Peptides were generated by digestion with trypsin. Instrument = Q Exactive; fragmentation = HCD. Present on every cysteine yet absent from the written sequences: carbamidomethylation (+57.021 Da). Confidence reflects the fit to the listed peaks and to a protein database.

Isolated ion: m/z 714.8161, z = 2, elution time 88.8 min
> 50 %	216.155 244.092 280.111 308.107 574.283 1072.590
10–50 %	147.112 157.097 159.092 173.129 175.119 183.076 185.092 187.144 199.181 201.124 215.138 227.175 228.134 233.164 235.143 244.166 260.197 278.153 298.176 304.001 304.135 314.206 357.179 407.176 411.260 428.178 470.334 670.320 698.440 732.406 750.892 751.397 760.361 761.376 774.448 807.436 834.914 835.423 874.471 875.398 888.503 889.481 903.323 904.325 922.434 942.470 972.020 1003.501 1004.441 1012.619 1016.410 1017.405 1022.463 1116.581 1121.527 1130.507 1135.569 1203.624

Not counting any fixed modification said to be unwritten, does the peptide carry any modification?
No modification to report.

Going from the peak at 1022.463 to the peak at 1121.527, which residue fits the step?
Gap: 99.064 | Match: valine (V) | Residue mass: 99.068

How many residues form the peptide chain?
Its length is 11 residues.

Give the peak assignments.
| m/z | ion |
|---|---|
| 280.111 | a2 |
| 574.283 | y5 |
| 308.107 | b2 |
| 760.361 | y6 |
| 1121.527 | y9 |
| 147.112 | y1 |
| 1022.463 | y8 |
| 407.176 | b3 |
| 875.398 | y7 |
| 159.092 | immonium W |
| 1004.441 | y8-H2O |
| 428.178 | internal PTND |

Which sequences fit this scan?
* CFVFDWPTNDK, confident, 99%

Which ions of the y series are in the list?
y1, y5, y6, y7, y8 and y9.

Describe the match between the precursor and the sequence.
theoretical_mz=714.8163; error=-0.2 ppm.